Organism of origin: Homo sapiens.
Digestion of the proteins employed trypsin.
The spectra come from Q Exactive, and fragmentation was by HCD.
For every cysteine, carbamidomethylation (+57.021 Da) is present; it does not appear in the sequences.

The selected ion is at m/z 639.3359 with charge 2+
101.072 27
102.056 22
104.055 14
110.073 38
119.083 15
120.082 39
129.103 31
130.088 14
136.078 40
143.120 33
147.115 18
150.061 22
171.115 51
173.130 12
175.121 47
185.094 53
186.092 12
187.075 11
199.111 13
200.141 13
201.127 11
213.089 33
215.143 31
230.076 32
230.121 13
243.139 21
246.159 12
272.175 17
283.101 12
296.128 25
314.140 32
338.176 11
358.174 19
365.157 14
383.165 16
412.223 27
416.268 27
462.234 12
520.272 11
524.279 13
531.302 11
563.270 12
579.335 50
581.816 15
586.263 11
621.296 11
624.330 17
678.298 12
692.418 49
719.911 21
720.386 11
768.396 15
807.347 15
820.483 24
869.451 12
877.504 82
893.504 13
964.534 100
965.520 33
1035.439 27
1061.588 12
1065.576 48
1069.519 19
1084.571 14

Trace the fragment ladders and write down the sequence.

The precursor has m/z 639.3359 and charge 2+, which gives a neutral mass of 1276.657 Da.

From a start of water plus a proton (19.018), the y ions read from the C-terminal end:
y1 175.121: +156.103 = R
y2 246.159: +71.038 = A
y4 416.268: +170.109 = maybe A + V, or G + L/I; order not shown
y5 579.335: +163.067 = Y
y6 692.418: +113.083 = L/I
y7 820.483: +128.065 = Q
y8 877.504: +57.021 = G
y9 964.534: +87.030 = S
y10 1065.576: +101.042 = T
Last y ion to whole peptide (MH+): 212.09 = maybe D + P; order not shown

With a proton (1.007) as the starting point, the b ladder from the N-terminus reads:
b2 213.089: +212.082 = maybe D + P; order not shown
b3 314.140: +101.051 = T
b? 586.263: +272.123 = a gap (residues unknown)

The steps fix <212.082>TSGQLY<170.109>AR, where a mass stands for residues that they leave open. L is written for L/I.

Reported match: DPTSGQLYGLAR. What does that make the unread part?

212.082 = DP (calculated 212.080)
170.109 = GL (calculated 170.106)
Its calculated mass is 1276.641 Da, and the precursor gives 1276.657.

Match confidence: 0.99
Ion assignments: imm. Q at 101.072; imm. Y at 136.078; internal-GL-CO at 143.120; internal-GL at 171.115; y(1) at 175.121; a(2) at 185.094; internal-PT at 199.111; b(2) at 213.089; y(2) at 246.159; b(3)-H2O at 296.128; b(3) at 314.140; b(4)-H2O at 383.165; y(4) at 416.268; y(5) at 579.335; y(11)++ at 581.816; b(6) at 586.263; y(6) at 692.418; y(7) at 820.483; y(8) at 877.504; y(9) at 964.534; y(10) at 1065.576